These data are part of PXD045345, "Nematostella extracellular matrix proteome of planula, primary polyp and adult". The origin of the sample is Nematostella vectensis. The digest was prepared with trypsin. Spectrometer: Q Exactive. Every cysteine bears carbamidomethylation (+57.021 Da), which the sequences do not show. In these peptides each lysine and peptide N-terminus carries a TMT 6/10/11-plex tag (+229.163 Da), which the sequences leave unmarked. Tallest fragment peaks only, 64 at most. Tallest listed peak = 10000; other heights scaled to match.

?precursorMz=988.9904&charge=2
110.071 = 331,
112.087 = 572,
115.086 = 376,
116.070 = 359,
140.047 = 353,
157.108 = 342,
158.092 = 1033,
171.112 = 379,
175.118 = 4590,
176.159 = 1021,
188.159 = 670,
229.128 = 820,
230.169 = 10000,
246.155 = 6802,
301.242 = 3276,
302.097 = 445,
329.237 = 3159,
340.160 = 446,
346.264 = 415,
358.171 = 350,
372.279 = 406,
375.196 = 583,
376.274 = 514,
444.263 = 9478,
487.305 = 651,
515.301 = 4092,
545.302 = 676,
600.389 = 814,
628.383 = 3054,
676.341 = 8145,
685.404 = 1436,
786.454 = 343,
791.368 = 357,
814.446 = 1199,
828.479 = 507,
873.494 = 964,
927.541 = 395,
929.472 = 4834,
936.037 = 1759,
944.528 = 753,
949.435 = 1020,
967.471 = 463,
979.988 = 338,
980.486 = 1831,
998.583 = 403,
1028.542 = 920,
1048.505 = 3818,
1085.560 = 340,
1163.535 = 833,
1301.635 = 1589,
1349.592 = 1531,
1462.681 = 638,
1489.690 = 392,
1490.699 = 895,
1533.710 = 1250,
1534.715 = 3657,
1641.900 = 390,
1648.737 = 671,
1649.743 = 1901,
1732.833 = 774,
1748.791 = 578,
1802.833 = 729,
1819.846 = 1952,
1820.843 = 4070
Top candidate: VDALGEDVGTDMGIEAR
Assignment confidence: high
Mods: only the fixed ones; Calculated monoisotopic mass: 1975.9724 Da; Precursor error: -3.1 ppm; Share of listed intensity explained: 75%; Bonds covered: 16 of 16; Protein: Nucleolar protein 58 (NEMVEDRAFT_v1g238448, A7RI45); Species: Nematostella vectensis; Observed mass: 1975.966 Da; Order not fixed by the main ion series: none
What each peak is: 230.17 = tag ion; 444.26 = b2+; 676.34 = y6+; 246.16 = y2+; 929.47 = b7+; 175.12 = y1+; 515.30 = b3+; 1048.51 = y10+; 301.24 = a1+; 329.24 = b1+; 628.38 = b4+; 1301.64 = b11+; 1349.59 = y13+; 685.40 = b5+; 1533.71 = y15+; 814.45 = b6+; 158.09 = y1-NH3+; 949.44 = y9+; 1028.54 = b8+; 1163.54 = y11+; 229.13 = y2-NH3+; 600.39 = a4+; 545.30 = y5+; 1648.74 = y16+; 487.31 = a3+; 1462.68 = y14+; 375.20 = y3+; 112.09 = imm R-NH3; 302.10 = int. GED; 1489.69 = b13+; 171.11 = int. LG; 791.37 = y7+; 358.17 = y3-NH3+; 786.45 = a6+; 157.11 = y1-H2O+; 1085.56 = b9+; 979.99 = prec-H2O++